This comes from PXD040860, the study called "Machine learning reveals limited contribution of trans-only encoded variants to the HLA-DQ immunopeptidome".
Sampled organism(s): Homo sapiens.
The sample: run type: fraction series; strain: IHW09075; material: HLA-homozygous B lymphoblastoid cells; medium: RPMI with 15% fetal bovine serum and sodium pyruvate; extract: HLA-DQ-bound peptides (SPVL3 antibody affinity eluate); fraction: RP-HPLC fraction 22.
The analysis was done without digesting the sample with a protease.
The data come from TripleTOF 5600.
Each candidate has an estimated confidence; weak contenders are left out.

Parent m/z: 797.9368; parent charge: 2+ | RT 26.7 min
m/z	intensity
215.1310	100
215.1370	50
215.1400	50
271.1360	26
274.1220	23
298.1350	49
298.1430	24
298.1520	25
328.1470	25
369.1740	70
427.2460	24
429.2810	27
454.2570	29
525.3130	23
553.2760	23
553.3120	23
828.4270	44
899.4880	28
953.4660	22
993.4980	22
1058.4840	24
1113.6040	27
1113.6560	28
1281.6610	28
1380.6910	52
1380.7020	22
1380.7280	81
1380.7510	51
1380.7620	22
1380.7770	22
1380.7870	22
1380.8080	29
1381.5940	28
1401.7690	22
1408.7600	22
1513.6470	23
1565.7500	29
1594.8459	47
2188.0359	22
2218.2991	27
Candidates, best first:
1. APEAIAGLCKPETVPV (0.90)
Calculated mass: 1593.8436 Da
Neutral mass: 1593.859 Da
Peaks accounted for:
mz,ion
215.1400,y2
274.1220,int(GLC)
298.1430,b3
328.1470,int(PET)
369.1740,b4
1113.6040,y11
1281.6610,b13
1380.7280,b14
1408.7600,y14-H2O
1594.8459,precursor